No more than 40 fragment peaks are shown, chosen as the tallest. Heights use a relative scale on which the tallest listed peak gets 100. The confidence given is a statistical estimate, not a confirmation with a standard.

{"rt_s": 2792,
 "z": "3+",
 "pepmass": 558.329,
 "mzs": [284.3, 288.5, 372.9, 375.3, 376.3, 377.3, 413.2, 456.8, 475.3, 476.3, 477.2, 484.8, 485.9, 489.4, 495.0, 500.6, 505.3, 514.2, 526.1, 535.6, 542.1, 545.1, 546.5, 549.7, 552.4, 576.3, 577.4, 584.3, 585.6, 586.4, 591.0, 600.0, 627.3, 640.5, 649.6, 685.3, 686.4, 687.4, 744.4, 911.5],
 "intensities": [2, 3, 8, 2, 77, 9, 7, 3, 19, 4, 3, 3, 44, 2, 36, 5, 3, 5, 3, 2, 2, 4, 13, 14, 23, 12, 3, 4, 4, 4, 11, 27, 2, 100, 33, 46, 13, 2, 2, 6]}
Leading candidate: [TMT6plex]-GIWVPEGETVK[TMT6plex] [almost certain]
PTMs: a TMT 6/10/11-plex tag on the N-terminus and a TMT 6/10/11-plex tag on K11 | Calculated monoisotopic mass: 1671.9602 Da | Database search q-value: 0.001 | Organism: Homo sapiens | Neutral mass: 1671.965 Da | Residues the ladder does not order: G1-V4, P5-E6
Fragment assignments: b10-H2O++ = 640.5, y1 = 376.3, b4 = 685.3, y7-H2O++ = 485.9, y7++ = 495.0, b10++ = 649.6, b9++ = 600.0, prec-H2O+++ = 552.4, y2 = 475.3, b8++ = 549.7, b4 isotope = 686.4, y3 = 576.3, b9-H2O++ = 591.0, y1 isotope = 377.3, b6 = 911.5, y2 isotope = 476.3, y3 isotope = 577.4, b7++ = 484.8

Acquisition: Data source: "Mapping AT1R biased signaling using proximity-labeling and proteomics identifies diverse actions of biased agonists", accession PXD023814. Organism: Homo sapiens. The proteins were cleaved with trypsin. How were the ions fragmented? By CID. Fragment m/z values are accurate only to about 0.5.